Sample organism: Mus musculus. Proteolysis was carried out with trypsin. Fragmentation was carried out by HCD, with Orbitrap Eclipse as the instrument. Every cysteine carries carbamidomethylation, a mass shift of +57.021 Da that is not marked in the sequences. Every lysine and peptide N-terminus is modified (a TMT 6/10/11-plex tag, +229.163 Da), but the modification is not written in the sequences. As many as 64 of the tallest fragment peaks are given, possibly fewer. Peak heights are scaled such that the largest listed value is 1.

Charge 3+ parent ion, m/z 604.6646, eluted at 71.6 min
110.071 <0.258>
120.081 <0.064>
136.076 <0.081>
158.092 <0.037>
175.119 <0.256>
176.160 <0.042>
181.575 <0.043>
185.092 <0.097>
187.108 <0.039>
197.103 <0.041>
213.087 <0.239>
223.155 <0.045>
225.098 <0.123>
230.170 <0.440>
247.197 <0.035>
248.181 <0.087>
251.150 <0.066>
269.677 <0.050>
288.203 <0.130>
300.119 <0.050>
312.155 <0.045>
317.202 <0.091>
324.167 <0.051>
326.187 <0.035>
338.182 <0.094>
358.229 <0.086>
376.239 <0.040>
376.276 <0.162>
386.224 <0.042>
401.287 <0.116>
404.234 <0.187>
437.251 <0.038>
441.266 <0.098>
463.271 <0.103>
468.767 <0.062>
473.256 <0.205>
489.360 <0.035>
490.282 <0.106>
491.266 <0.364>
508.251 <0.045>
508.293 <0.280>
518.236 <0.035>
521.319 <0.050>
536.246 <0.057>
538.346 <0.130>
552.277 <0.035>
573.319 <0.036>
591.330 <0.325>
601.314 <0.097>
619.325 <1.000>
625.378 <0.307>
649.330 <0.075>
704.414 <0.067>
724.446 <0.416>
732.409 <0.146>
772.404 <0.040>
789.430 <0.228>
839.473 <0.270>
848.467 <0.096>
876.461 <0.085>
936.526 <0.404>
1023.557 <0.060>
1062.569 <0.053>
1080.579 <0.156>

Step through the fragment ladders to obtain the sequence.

The precursor at m/z 604.6646, charge 3+, has a neutral mass of 1810.972 Da.

The y series is read from the C-terminus and starts from water plus a proton (19.018):
y1 175.119: +156.101 = R
y2 288.203: +113.084 = L/I
y3 401.287: +113.084 = L/I
y4 538.346: +137.059 = H
y5 625.378: +87.032 = S
y6 724.446: +99.068 = V
y7 839.473: +115.027 = D
y8 936.526: +97.053 = P
y9 1023.557: +87.031 = S
y10 1080.579: +57.022 = G
From: last y ion; to: whole peptide (MH+); difference: 731.40 = a stretch that the mass alone does not identify

In the b series, reading runs from the N-terminus and begins at a proton (1.007):
b1 317.202: +316.195 = S with the terminal +229.16
b2 404.234: +87.032 = S
b3 491.266: +87.032 = S
b4 619.325: +128.059 = Q
b5 732.409: +113.084 = L/I
b6 789.430: +57.021 = G
b7 876.461: +87.031 = S

The matched sequence, SSSQLGSPDVSHLIR, has a theoretical mass of 1810.974 Da. The mass differences alone cannot distinguish L from I.

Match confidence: confident, 99%
Peaks accounted for: 110.07 -> immonium H | 158.09 -> y1-NH3 | 175.12 -> y1 | 185.09 -> internal SP | 187.11 -> internal VS | 197.10 -> internal SH-CO | 213.09 -> internal PD | 223.16 -> internal HL-CO | 225.10 -> internal SH | 230.17 -> whole tag | 251.15 -> internal HL | 269.68 -> y4²⁺ | 288.20 -> y2 | 300.12 -> internal SPD | 312.16 -> internal PDV | 317.20 -> b1 | 324.17 -> internal VSH | 338.18 -> internal SHL | 376.24 -> a2 | 386.22 -> b2-H2O | 401.29 -> y3 | 404.23 -> b2 | 437.25 -> internal VSHL | 463.27 -> a3 | 468.77 -> y8²⁺ | 473.26 -> b3-H2O | 491.27 -> b3 | 521.32 -> y4-NH3 | 536.25 -> internal PDVSH | 538.35 -> y4 | 591.33 -> a4 | 601.31 -> b4-H2O | 619.33 -> b4 | 625.38 -> y5 | 649.33 -> internal PDVSHL | 704.41 -> a5 | 724.45 -> y6 | 732.41 -> b5 | 772.40 -> b6-NH3 | 789.43 -> b6 | 839.47 -> y7 | 848.47 -> a7 | 876.46 -> b7 | 936.53 -> y8 | 1023.56 -> y9 | 1062.57 -> y10-H2O | 1080.58 -> y10